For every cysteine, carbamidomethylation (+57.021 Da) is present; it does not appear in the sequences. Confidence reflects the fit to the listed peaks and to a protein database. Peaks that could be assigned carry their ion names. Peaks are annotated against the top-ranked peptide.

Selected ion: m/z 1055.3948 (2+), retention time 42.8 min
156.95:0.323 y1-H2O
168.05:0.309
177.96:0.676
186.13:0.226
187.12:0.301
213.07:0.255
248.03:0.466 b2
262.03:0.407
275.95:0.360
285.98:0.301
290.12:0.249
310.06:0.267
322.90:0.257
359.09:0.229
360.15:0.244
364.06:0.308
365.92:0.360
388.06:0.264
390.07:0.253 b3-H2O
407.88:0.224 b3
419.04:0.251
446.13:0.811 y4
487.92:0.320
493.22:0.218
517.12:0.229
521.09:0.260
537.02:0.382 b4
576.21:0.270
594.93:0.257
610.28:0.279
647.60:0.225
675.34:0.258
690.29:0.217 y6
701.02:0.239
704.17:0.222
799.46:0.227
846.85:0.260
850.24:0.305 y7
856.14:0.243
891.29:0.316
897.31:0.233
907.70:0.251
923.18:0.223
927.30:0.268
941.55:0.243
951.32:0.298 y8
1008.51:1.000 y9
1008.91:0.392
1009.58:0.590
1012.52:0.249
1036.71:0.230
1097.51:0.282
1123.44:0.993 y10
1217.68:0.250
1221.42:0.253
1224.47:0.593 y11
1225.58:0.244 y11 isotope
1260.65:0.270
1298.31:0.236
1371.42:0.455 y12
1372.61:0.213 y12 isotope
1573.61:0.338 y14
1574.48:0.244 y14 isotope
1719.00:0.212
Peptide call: CSCESDFTDGTCEDLTGR, near certain, 99%
Modifications: only the fixed ones; Formula: C80H124N24O37S3; Monoisotopic mass: 2108.7721 Da; Mass error: +1.4 ppm; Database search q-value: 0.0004

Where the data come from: The proteins underwent trypsin digestion. Method used for fragmentation: HCD. MS2 resolution: low (0.5 m/z tolerance).